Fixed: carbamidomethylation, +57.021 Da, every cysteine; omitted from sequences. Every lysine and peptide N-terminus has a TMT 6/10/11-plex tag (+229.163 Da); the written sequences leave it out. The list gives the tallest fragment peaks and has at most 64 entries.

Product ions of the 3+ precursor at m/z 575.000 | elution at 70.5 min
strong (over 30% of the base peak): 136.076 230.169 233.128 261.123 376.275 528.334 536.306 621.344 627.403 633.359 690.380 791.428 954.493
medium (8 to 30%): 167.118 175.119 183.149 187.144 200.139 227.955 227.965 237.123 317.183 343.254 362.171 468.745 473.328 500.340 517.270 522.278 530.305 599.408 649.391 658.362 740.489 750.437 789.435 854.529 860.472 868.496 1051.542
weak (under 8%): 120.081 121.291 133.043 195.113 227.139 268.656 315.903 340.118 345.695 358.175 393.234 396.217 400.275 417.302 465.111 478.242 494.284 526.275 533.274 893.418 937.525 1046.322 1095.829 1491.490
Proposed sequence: YEVPAAITLCK
Certainty: high
Theoretical neutral mass: 1721.9792 Da
Bond coverage: 9 of 10
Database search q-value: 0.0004
Residues whose order the peaks leave open: P4-A5
Assigned peaks:
* 230.169 = cleaved tag
* 536.306 = y2
* 136.076 = Imm-Y
* 376.275 = y1
* 621.344 = b3
* 789.435 = b5
* 860.472 = b6
* 522.278 = b2
* 750.437 = y4
* 649.391 = y3
* 268.656 = y2 2+
* 494.284 = a2
* 133.043 = Imm-C(cam)
* 393.234 = b1

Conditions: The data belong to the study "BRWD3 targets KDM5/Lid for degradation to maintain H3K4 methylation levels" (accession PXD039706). Sample from Drosophila melanogaster. Sample conditions: material: embryos; time: 18-24 h after egg laying; extract: anti-HA immunoprecipitation; mixed conditions: BRWD3-HA IP and Oregon-R control IP, 3 replicates each. Proteins were subjected to digestion with trypsin. Mass spectrometer Orbitrap Fusion, fragmentation HCD.